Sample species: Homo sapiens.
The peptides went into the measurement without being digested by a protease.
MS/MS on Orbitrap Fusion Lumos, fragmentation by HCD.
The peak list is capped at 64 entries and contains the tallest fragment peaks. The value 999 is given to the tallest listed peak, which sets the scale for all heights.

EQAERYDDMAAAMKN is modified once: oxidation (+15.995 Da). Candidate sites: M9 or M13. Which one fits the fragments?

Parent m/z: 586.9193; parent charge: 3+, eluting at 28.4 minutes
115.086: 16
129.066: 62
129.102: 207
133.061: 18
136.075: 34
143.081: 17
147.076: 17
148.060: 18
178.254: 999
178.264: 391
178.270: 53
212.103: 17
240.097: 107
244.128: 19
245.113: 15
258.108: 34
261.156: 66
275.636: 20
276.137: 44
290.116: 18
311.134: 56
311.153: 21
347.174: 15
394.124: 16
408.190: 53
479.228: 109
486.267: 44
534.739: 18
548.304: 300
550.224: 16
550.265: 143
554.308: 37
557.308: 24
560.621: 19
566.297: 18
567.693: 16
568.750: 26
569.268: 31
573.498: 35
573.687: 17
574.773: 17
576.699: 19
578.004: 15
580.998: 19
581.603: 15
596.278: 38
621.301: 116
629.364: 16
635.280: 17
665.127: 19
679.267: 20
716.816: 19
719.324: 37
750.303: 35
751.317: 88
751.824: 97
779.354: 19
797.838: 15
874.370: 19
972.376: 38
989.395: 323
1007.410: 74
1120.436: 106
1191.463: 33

The site is M13, and the peptide is written EQAERYDDMAAAM[+15.9949]KN. Judged by y4 at 479.228, y5 at 550.265 and y6 at 621.301, the fit is to M13 and not to M9.

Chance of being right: 99%
Peak labels: 133.061 y1; 136.075 imm(Y); 240.097 b2-H2O; 244.128 y2-NH3; 258.108 b2; 261.156 y2; 275.636 y5 2+; 290.116 internal-AAM[+15.9949]; 311.134 b3-H2O; 311.153 y6 2+; 347.174 internal-AM[+15.9949]K; 394.124 internal-YDD; 408.190 y3; 479.228 y4; 486.267 y5-CH4SO; 550.224 internal-RYDD; 550.265 y5; 596.278 b5-H2O; 621.301 y6; 719.324 y13-CH4SO 2+; 751.317 y13 2+; 751.824 y13 2+ isotope; 874.370 b7-H2O; 989.395 b8-H2O; 1007.410 b8; 1120.436 b9-H2O; 1191.463 b10-H2O